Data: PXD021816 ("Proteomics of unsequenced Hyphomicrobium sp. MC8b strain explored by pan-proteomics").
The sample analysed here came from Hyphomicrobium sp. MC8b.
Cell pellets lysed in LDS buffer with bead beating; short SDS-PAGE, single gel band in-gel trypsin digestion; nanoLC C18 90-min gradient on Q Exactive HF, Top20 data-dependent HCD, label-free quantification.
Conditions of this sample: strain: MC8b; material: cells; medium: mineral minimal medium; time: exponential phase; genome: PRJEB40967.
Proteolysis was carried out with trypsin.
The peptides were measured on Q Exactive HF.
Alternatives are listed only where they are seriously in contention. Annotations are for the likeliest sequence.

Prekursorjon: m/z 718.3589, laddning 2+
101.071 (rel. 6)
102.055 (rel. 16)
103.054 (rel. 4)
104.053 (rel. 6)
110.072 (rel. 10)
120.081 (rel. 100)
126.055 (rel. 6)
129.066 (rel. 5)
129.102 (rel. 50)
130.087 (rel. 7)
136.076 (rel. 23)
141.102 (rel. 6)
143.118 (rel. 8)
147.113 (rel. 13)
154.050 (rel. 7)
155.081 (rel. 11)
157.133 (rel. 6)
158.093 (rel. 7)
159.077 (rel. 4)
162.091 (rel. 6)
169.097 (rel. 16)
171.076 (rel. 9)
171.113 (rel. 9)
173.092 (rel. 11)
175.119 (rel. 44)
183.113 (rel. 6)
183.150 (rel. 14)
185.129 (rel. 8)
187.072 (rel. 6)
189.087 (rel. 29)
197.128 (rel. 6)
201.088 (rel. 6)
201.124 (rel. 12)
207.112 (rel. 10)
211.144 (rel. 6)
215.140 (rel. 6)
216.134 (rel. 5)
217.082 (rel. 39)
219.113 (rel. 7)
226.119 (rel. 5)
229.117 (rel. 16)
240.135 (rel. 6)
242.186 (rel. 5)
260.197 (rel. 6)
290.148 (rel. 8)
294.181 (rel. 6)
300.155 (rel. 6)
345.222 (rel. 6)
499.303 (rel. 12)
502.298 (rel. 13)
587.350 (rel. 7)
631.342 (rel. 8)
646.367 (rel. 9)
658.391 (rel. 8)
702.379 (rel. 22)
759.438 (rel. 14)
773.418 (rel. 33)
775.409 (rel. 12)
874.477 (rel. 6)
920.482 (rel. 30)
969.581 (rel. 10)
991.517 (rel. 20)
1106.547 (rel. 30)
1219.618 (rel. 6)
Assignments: 175.119 is y1 | 290.148 is y2 | 502.298 is y4 | 631.342 is y5 | 702.379 is y6 | 773.418 is y7 | 920.482 is y8 | 991.517 is y9 | 1106.547 is y10 | 1219.618 is y11 | 217.082 is b2 | 158.093 is y1-NH3 | 189.087 is a2 | 159.077 is int(DA-CO) | 173.092 is int(AE-CO) | 187.072 is int(DA) | 201.088 is int(AE) | 201.124 is int(ID-CO) | 219.113 is int(AF) | 229.117 is int(ID) | 300.155 is int(IDA) | 102.055 is immonium E | 120.081 is immonium F
Peptide call: SEIDAFAAELVDR (99%)
PTMs: none; Chemical formula: C62H98N16O23; Precursor error: +2.9 ppm; Share of listed intensity explained: 55%; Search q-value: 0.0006; Source protein: Transcription-repair-coupling factor (mfd, A0A1I7NV52); Neutral mass: 1434.703 Da; Order taken from the database: S1-E2, L10-V11
Probable co-eluting peptide: VYGLDNVQAGEMVEFPGGIR, charge 3, m/z 717.69; its peaks: 345.222 is y3 | 646.367 is y6 | 775.409 is y7 | 874.477 is y8